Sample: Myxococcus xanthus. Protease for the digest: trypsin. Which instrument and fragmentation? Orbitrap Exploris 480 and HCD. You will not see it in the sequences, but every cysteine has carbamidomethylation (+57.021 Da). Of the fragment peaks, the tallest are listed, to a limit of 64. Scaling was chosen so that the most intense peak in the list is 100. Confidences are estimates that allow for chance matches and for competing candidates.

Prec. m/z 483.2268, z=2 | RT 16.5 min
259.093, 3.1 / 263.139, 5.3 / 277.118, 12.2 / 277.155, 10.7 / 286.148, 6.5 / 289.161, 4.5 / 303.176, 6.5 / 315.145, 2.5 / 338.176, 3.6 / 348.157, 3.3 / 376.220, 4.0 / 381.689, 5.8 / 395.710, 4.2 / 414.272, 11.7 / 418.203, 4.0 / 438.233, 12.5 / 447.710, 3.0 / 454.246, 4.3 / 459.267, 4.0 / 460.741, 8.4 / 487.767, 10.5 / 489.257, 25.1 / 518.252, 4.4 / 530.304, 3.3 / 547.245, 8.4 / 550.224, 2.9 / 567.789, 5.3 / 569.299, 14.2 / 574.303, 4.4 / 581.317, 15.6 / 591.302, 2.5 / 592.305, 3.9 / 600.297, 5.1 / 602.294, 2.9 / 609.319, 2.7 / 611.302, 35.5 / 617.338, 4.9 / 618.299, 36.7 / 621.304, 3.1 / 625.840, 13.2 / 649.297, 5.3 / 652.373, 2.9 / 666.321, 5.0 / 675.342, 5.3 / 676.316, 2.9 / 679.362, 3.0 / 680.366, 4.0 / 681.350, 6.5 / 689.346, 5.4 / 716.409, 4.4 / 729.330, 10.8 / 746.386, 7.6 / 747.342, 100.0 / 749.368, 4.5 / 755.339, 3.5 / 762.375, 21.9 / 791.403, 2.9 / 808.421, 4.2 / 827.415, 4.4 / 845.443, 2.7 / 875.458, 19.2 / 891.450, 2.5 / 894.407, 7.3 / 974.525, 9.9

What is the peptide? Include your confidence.
- AFEEWQR (99%)

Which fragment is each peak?
286.148 -> y2-NH3, 303.176 -> y2, 348.157 -> b3, 447.710 -> y6++, 489.257 -> y3, 600.297 -> y4-H2O, 618.299 -> y4, 729.330 -> y5-H2O, 747.342 -> y5, 894.407 -> y6
Probable co-eluting peptide: AQIYVLSKEEGGR (3+, m/z 483.93): 289.161 -> y3, 418.203 -> y4, 547.245 -> y5, 675.342 -> y6, 762.375 -> y7, 875.458 -> y8, 974.525 -> y9